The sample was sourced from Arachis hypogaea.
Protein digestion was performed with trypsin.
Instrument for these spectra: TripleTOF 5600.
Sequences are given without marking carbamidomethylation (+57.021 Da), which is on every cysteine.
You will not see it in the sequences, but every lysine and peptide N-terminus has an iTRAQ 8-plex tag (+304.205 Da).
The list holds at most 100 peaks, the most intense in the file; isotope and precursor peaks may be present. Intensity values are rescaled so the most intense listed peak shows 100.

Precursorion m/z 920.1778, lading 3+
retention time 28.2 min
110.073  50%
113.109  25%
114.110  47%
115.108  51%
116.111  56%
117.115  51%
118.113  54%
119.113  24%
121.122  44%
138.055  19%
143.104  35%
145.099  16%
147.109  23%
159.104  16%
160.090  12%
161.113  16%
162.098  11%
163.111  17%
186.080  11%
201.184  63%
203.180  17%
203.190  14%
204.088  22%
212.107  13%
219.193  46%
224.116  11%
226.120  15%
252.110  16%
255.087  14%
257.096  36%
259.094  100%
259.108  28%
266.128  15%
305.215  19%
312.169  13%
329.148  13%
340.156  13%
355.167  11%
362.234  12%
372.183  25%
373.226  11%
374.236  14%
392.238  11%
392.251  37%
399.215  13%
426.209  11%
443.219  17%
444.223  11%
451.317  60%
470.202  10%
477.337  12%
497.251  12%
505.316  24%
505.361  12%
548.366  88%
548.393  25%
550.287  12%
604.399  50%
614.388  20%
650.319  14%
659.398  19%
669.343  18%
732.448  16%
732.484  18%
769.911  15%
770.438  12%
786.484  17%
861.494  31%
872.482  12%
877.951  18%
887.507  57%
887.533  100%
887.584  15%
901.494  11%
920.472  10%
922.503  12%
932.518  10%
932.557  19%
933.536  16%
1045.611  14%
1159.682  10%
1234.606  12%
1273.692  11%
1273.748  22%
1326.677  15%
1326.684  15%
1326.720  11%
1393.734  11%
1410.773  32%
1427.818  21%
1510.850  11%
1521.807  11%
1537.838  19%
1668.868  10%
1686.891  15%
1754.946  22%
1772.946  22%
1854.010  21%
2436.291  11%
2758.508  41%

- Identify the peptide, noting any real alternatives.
  1. SLVQEALNNHQFSVPNQPK (99%)

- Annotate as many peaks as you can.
  887.533: y5; 548.366: y2; 451.317: y1; 116.111: reporter; 118.113: reporter; 115.108: reporter; 117.115: reporter; 110.073: imm H; 604.399: b3; 114.110: reporter; 121.122: reporter; 2758.508: prec; 392.251: b1; 1410.773: b10; 861.494: b5; 113.109: reporter; 119.113: reporter; 1754.946: b13-H2O; 1772.946: b13; 1854.010: b14-H2O; 659.398: y3-NH3; 877.951: b13-H2O²⁺; 732.448: b4; 769.911: b11²⁺; 1045.611: b7; 477.337: a2; 1521.807: b11-NH3; 1273.692: b9; 1393.734: b10-NH3; 1668.868: b12-NH3; 1159.682: b8; 932.518: b6